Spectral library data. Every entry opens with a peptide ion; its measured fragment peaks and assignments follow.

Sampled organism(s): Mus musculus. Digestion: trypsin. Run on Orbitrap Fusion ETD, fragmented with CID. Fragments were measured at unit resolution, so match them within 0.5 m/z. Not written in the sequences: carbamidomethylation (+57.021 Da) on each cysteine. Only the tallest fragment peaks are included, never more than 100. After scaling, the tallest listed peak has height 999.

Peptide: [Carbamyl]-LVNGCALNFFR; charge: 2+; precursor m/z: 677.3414
256.12/75 (b2+)
322.19/354 (y2+)
323.20/87
370.20/53 (b3+)
427.27/97 (b4+)
469.31/317 (y3+)
470.29/132 (y3+ isotope)
549.76/120 (y9++)
550.36/272
566.39/59 (y4-NH3+)
567.40/82
568.35/53
582.61/44
583.35/633 (y4+)
584.36/329
585.39/46
587.32/108 (b5+)
588.27/43 (b5+ isotope)
590.75/203
591.46/405
599.35/396 (y10++)
600.00/809
601.70/115
602.44/60
603.35/60
604.54/52
605.44/43
620.55/44
626.04/51
631.51/43
640.52/67
641.81/106
642.82/97
643.58/89
647.64/199
648.59/92
649.42/54
650.43/66
651.39/127
653.93/62
654.96/46
655.83/286
656.52/771
657.52/89
658.43/208 (b6+)
659.53/197
660.58/231
661.68/161
662.52/220
663.39/93
664.66/157
665.45/120
666.51/293
667.30/128
668.71/999 (precursor-H2O++)
669.41/440
670.27/61
696.47/195 (y5+)
697.46/111 (y5+ isotope)
714.68/51
729.67/102
730.50/43
743.44/44 (a7+)
754.42/74 (b7-NH3+)
756.36/198
757.11/61
760.47/88
767.47/155 (y6+)
768.49/129
770.64/48
771.46/467 (b7+)
772.43/297 (b7+ isotope)
773.46/61
783.16/48
792.49/58
804.65/45
820.76/49
885.40/140 (b8+)
886.51/130
902.01/70
927.51/102 (y7+)
928.56/96
931.04/48
984.55/184 (y8+)
985.52/170
1032.53/274 (b9+)
1033.53/311
1034.56/82
1081.58/49 (y9-NH3+)
1082.57/68
1098.56/252 (y9+)
1099.57/320
1100.58/48
1162.62/42 (b10-NH3+)
1163.59/62
1179.58/100 (b10+)
1180.59/295 (y10-NH3+)
1181.57/160 (y10-NH3+ isotope)
1197.78/45 (y10+)
1198.73/62
Assignment confidence: fairly confident, 90%